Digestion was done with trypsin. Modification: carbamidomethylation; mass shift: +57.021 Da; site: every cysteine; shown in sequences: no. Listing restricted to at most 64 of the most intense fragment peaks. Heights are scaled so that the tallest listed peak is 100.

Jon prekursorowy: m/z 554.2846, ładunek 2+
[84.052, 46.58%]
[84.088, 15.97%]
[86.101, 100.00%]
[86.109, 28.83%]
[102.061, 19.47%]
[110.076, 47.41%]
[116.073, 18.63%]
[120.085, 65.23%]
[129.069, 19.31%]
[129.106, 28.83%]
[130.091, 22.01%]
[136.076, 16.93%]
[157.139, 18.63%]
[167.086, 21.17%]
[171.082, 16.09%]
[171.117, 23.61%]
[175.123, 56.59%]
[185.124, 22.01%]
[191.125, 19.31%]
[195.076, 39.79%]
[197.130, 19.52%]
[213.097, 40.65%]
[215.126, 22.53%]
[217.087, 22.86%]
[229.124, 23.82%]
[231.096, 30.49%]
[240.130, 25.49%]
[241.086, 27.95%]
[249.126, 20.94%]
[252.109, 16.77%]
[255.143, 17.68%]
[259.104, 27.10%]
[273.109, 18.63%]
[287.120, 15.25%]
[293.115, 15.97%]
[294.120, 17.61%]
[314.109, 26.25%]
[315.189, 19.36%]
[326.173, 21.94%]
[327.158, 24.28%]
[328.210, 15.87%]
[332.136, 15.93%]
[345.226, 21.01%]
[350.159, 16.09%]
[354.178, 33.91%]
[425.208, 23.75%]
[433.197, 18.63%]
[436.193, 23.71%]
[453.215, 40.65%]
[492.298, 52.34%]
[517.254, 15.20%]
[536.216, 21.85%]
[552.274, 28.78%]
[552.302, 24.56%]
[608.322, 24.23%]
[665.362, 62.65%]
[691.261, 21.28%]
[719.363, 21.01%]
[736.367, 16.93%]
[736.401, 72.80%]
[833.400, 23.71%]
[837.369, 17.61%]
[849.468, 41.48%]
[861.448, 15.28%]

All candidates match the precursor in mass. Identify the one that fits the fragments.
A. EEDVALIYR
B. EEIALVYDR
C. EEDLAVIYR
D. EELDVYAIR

Candidate B, EEIALVYDR.

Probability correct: 0.99
Assigned peaks:
- 175.12: y1
- 453.22: y3
- 552.27: y4
- 665.36: y5
- 736.40: y6
- 849.47: y7
- 273.11: y2-17
- 436.19: y3-17
- 719.36: y6-17
- 241.09: b2-18
- 354.18: b3-18
- 425.21: b4-18
- 231.10: a2
- 136.08: immonium Y